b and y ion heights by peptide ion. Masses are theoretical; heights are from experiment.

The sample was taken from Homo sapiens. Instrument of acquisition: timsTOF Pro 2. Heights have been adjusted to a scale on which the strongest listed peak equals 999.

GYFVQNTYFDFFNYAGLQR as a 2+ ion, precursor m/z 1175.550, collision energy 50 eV
	303.18/747 y2
	368.16/697 b3
	467.23/630 b4
	473.28/999 y4
	544.32/353 y5
	595.29/781 b5
	707.38/823 y6
	709.33/730 b6
	810.38/546 b7
	821.43/462 y7
	968.49/395 y8
	973.44/571 b8
	1115.56/160 y9
	1120.51/546 b9
	1230.59/168 y10
	1235.54/445 b10

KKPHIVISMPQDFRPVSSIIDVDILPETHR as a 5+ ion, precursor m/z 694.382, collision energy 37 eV
	257.20/76 b2
	302.70/70 b5(2+)
	320.16/113 y5(2+)
	408.78/96 b7(2+)
	413.23/70 y3
	433.25/83 y7(2+)
	452.29/83 b8(2+)
	491.31/61 b4
	517.81/90 b9(2+)
	540.30/64 y9(2+)
	542.27/165 y4
	566.34/48 b10(2+)
	604.39/83 b5
	630.37/107 b11(2+)
	639.32/999 y5
	654.35/140 y11(2+)
	703.46/53 b6
	710.89/111 y12(2+)
	752.40/131 y6
	754.41/95 y13(2+)
	761.42/10 b13(2+)
	816.55/87 b7
	865.49/37 y7
	903.58/97 b8
	980.52/149 y8
	1024.56/60 b18(2+)
	1034.62/42 b9
	1047.57/38 y18(2+)
	1079.58/52 y9
	1081.10/44 b19(2+)
	1137.64/47 b20(2+)
	1194.61/46 y10
	1195.16/61 b21(2+)
	1217.64/76 y21(2+)
	1302.20/74 b23(2+)
	1307.70/22 y11
	1358.75/72 b24(2+)
	1374.76/25 b12
	1420.78/92 y12

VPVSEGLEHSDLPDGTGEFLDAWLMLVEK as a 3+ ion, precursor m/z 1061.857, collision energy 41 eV
	488.31/328 y4
	619.35/424 y5
	632.31/791 b12(2+)
	732.43/168 y6
	738.35/999 b14(2+)
	817.39/488 b16(2+)
	845.90/623 b17(2+)
	910.42/551 b18(2+)
	918.51/424 y7
	960.97/583 y17(2+)
	983.96/919 b19(2+)
	1040.50/759 b20(2+)
	1098.01/967 b21(2+)
	1104.58/424 y9
	1133.53/576 b22(2+)
	1217.66/519 y10
	1263.62/623 b12
	1348.63/631 b25(2+)
	1364.73/480 y11
	1494.22/480 y27(2+)

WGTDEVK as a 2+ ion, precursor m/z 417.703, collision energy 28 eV
	244.11/775 b2
	246.18/887 y2
	375.22/425 y3
	460.18/395 b4
	490.25/679 y4
	591.30/455 y5
	648.32/999 y6

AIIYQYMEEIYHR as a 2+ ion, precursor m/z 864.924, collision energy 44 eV
	298.21/107 b3
	312.18/273 y2
	461.28/81 b4
	475.24/134 y3
	588.33/695 y4
	589.33/197 b5
	717.37/564 y5
	752.40/198 b6
	846.41/641 y6
	883.44/138 b7
	977.45/999 y7
	1012.48/64 b8
	1140.51/561 y8
	1141.52/57 b9
	1254.61/83 b10
	1268.57/306 y9
	1417.67/38 b11
	1431.64/147 y10
	1544.72/105 y11
	1554.73/65 b12